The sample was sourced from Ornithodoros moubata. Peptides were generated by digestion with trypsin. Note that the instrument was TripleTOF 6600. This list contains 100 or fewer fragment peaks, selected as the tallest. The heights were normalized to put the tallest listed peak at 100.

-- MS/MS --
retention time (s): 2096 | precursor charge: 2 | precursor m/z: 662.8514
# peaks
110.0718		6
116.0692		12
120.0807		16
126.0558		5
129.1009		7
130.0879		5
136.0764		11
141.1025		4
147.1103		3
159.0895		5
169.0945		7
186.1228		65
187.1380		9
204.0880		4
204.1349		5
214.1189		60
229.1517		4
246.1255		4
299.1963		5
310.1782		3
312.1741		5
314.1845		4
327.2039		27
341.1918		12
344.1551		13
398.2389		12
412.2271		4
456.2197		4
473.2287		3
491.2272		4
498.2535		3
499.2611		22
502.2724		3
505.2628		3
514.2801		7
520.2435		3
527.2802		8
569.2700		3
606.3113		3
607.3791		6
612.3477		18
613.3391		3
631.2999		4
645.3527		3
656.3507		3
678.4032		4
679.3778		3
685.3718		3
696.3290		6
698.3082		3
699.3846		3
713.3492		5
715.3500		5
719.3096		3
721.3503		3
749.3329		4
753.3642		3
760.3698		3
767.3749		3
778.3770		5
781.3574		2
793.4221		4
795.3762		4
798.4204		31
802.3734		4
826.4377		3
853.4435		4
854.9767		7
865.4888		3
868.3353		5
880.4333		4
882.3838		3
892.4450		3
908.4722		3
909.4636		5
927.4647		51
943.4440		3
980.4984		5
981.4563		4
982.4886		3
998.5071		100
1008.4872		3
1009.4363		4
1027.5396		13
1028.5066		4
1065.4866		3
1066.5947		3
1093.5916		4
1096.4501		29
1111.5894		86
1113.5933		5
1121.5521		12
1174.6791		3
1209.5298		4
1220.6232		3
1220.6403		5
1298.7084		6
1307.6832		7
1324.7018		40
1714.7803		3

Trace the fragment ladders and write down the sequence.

The precursor sits at m/z 662.8514 with charge 2+, so the neutral mass is 1323.688 Da.

y series from the C-terminal end, starting value H2O + H+ (19.018):
y1 147.1103: +128.0925 = K
y2 204.1349: +57.0246 = G
y3 341.1918: +137.0569 = H
y4 412.2271: +71.0353 = A
y5 499.2611: +87.0340 = S
y6 612.3477: +113.0866 = L/I
y7 798.4204: +186.0727 = W
y8 927.4647: +129.0443 = E
y9 998.5071: +71.0424 = A
y10 1111.5894: +113.0823 = L/I
Mass difference, last y ion to MH+: 213.11 = maybe G + R, or N + V; order not shown

b ladder, read from the N-terminal end, beginning with a proton (1.007):
b2 214.1189: +213.1116 = maybe G + R, or N + V; order not shown
b3 327.2039: +113.0850 = L/I
b4 398.2389: +71.0350 = A
b5 527.2802: +129.0413 = E
b6 713.3492: +186.0690 = W
b7 826.4377: +113.0885 = L/I
b? 1121.5521: +295.1144 = residues not identified by this step
MH+ minus water minus the last b ion: 185.13 = maybe G + K; order not shown

These steps get as far as [213.1116 Da]LAEWLSAHGK, leaving the gaps open. Mass does not tell L from I, so L stands for either.

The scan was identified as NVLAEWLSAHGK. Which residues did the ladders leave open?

The gap of 213.1116 is NV, calculated 213.111.
The whole peptide comes to 1323.694 Da, against 1323.688 measured.

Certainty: almost certain
Peak assignments: imm H at 110.07, y1-H2O at 129.10, y1-NH3 at 130.09, y1 at 147.11, imm W at 159.09, a2 at 186.12, y2 at 204.13, b2 at 214.12, a3 at 299.20, b3-NH3 at 310.18, b3 at 327.20, y3 at 341.19, b4 at 398.24, y4 at 412.23, y9-NH3²⁺ at 491.23, y5 at 499.26, b5 at 527.28, y6 at 612.35, a6 at 685.37, b6-NH3 at 696.33, b6 at 713.35, y7 at 798.42, b7 at 826.44, y8-H2O at 909.46, y8 at 927.46, y9-H2O at 980.50, y9-NH3 at 981.46, y9 at 998.51, y10-H2O at 1093.59, y10 at 1111.59, b10 at 1121.55, p at 1324.70